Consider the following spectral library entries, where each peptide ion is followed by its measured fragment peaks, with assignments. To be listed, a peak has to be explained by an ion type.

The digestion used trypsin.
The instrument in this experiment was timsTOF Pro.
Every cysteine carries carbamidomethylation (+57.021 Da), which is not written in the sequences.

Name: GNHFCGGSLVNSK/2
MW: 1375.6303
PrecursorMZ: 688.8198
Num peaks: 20
309.130 10 b3
348.183 9 y3
362.111 9 int. CGGS
400.143 3 b8-18^2
447.250 4 y4
560.339 4 y5
594.285 3 y11-18^2
603.287 5 y11^2
673.240 3 b6
680.309 12 parent-17^2
704.387 6 y7
744.392 4 y8-17
761.420 5 y8
799.298 7 b8-18
912.365 7 b9-18
921.444 12 y9
930.386 10 b9
1029.452 5 b10
1068.523 4 y10
1376.632 100 parent
Assignment confidence: 99%